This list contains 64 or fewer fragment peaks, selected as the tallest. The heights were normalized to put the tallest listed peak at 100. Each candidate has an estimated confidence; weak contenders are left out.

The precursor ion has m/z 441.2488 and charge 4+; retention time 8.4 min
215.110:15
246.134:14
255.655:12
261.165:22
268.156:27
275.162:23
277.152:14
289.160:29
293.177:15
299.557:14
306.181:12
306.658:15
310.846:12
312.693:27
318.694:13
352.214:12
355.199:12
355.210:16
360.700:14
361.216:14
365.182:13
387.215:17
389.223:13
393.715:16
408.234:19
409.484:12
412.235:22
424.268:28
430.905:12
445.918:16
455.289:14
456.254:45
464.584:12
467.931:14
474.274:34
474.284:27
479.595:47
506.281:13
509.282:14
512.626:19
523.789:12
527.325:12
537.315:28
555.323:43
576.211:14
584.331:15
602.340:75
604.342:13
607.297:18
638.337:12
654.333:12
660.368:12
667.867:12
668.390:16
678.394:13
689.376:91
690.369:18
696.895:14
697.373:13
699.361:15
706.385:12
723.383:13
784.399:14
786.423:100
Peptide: NIVTPRTPPPSQGKGGR - 90%
PTMs: none | Chemical formula: C75H128N26O23 | Matched intensity: 35% | Protein match: Myelin basic protein (Mbp, P04370) | Protein positions: 223-239 | Measured neutral mass: 1760.966 Da | Order not fixed by the main ion series: N1-T4, P5-P9, G13-K14, G15-R17
Interpreted peaks: y2-NH3 at 215.110, y3 at 289.160, internal TPR at 355.210, y8^2+ at 393.715, internal TPRT at 456.254, y5 at 474.274, b10^2+ at 537.315, y6 at 602.340, y13^2+ at 667.867, y7 at 689.376, y8 at 786.423

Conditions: Derived from Mus musculus. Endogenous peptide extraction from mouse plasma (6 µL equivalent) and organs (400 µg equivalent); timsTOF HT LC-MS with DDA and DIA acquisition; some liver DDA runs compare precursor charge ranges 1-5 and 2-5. Recorded for this sample: material: cerebellum; extract: endogenous peptide extract. Enzyme field: none; sample not digested. Recorded on timsTOF HT.